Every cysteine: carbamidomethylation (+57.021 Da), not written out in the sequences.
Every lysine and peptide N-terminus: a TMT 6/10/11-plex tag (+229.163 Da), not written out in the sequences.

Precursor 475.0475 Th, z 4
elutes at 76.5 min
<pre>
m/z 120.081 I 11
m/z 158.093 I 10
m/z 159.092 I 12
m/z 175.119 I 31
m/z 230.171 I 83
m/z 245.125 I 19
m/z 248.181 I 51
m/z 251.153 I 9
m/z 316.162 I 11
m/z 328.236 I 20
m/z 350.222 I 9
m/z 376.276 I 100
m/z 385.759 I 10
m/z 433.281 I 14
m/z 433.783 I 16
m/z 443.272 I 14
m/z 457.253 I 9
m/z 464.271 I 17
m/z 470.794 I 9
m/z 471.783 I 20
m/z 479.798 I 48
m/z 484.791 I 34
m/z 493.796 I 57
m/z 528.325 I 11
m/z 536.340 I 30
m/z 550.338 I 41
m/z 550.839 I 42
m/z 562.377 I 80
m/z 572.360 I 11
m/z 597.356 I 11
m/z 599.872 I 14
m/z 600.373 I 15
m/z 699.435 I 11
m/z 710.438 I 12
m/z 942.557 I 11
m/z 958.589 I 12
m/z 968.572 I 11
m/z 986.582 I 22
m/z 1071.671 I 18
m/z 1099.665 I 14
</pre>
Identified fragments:
376.276 y1 +K
562.377 y3 +SV
699.435 y4 +H
350.222 y4^2+
251.153 b2^2+ +DR
443.272 b6^2+
986.582 b7 +T
493.796 b7^2+
1099.665 b8 +L
550.338 b8^2+
599.872 b9^2+ +V
597.356 b3-NH3
710.438 b4-NH3
968.572 b7-H2O
484.791 b7-H2O^2+
958.589 a7
1071.671 a8
470.794 p-NH3^4+
230.171 intact tag
550.839 b8^2+ 13C
600.373 b9^2+ 13C
Likeliest peptide: DRLLASTLVHSVK
Estimated probability: 99%
Modifications: only the fixed ones | Elemental formula: C79[13C]8H151N21[15N]2O23 | Source protein: Bcl-2-associated transcription factor 1 (Bclaf1, Q8K019) | Position in protein: 566-578 | Organism: Mus musculus | Order not fixed by the main ion series: D1-R2, L3-S6, S11-V12

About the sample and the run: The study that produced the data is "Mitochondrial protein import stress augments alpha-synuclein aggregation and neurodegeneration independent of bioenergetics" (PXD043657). The biological source of the sample is Mus musculus. Conditions of this sample: material: spinal cord, Triton X-100 insoluble fraction; extract: 0.5% Triton X-100 insoluble fraction. The digesting enzyme was trypsin. Instrument for these spectra: Orbitrap Fusion Lumos.